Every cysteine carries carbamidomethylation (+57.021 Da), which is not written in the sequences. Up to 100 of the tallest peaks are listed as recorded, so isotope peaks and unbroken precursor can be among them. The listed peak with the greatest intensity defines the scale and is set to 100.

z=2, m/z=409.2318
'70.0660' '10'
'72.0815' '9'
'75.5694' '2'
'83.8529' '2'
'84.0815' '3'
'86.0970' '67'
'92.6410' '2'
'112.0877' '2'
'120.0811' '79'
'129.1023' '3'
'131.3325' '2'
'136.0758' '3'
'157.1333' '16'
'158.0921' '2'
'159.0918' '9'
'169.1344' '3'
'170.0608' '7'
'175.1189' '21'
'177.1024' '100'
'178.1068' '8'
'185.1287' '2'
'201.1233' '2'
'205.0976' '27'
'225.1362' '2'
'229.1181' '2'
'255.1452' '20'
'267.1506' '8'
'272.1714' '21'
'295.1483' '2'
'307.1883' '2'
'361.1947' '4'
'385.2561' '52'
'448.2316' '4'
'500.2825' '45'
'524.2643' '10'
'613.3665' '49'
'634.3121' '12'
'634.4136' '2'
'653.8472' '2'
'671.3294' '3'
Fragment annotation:
ion	m/z
imm. P	70.0660
imm. L/I	86.0970
imm. R-NH3	112.0877
imm. F	120.0811
y1-NH3	158.0921
y1	175.1189
a2	177.1024
a2 isotope	178.1068
internal-LD-CO	201.1233
b2	205.0976
internal-LD	229.1181
y2-NH3	255.1452
y2	272.1714
y5²⁺	307.1883
y3	385.2561
y4	500.2825
y5	613.3665
Best hit: GFLDIPR
Confidence: 0.99
Mods: none | Molecular formula: C38H60N10O10 | Error: -0.4 ppm | Explained intensity: 82% | Bond coverage: 5 of 6 | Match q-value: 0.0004 | Precursor neutral mass: 816.449 Da | Order not shown by the fragments: G1-F2

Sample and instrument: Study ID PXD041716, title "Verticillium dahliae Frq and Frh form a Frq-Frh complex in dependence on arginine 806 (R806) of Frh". This one is from Verticillium dahliae JR2. Mycelia grown 2 days in simulated xylem medium in light; GFP-trap pull-down; chloroform-methanol extraction; trypsin digestion with RapiGest; StageTip cleanup; LC-MS/MS on Q Exactive HF (HCD); MaxQuant/Perseus label-free analysis. Conditions of this sample: strain: JR2; material: mycelium; medium: simulated xylem medium; time: 2 days; extract: GFP pull-down eluate. Proteolytic enzyme: trypsin. Acquisition was done on Q Exactive HF. Charge deconvolution was applied to those fragments whose charge was readable.